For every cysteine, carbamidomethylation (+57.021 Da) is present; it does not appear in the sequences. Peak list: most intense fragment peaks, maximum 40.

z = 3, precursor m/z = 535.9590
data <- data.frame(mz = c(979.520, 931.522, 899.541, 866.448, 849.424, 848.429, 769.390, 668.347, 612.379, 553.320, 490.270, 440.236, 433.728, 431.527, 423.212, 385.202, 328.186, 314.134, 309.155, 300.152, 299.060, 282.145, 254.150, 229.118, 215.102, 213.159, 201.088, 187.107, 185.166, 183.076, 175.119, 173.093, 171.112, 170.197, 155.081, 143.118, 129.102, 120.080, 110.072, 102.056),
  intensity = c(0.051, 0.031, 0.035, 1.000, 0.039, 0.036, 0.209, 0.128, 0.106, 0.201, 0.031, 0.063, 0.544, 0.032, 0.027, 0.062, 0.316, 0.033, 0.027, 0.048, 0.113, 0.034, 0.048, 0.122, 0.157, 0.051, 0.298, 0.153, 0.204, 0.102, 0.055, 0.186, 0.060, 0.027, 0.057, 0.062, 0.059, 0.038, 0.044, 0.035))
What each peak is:
102.056	a1
110.072	imm. H
143.118	internal AV-CO
171.112	internal AV
173.093	a2
175.119	y1
183.076	b2-H2O
185.166	internal VL-CO
187.107	internal DV-CO
201.088	b2
213.159	internal VL
215.102	internal DV
229.118	internal LD
282.145	b3-H2O
300.152	b3
314.134	internal PTD
328.186	internal VLD
385.202	y6++
423.212	y3-NH3
433.728	y7++
440.236	y3
490.270	y8++
553.320	y4
668.347	y5
769.390	y6
849.424	y7-NH3
866.448	y7
Peptide matches: {"EAVLDVIPTDIHQR": "99%"}
Modified residues: none
Monoisotopic mass: 1604.8522 Da
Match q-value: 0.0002
Source protein: Fructose-1,6-bisphosphatase 1 (FBP1, P09467)
Protein's organism: Homo sapiens
Precursor neutral mass: 1604.855 Da
Residues whose order the peaks leave open: E1-A2, L4-V6, H12-Q13

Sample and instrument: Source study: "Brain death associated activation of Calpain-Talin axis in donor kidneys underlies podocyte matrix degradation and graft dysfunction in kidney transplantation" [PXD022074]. Source organism: Homo sapiens. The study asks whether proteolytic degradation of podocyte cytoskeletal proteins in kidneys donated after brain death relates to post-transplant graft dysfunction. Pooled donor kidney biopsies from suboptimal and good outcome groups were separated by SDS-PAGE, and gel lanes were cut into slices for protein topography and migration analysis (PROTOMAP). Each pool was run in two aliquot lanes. Sample details: run type: fraction series; material: kidney cortex biopsy, pooled; fraction: gel slice 07. Proteolytic enzyme: trypsin. Which instrument? Q Exactive HF.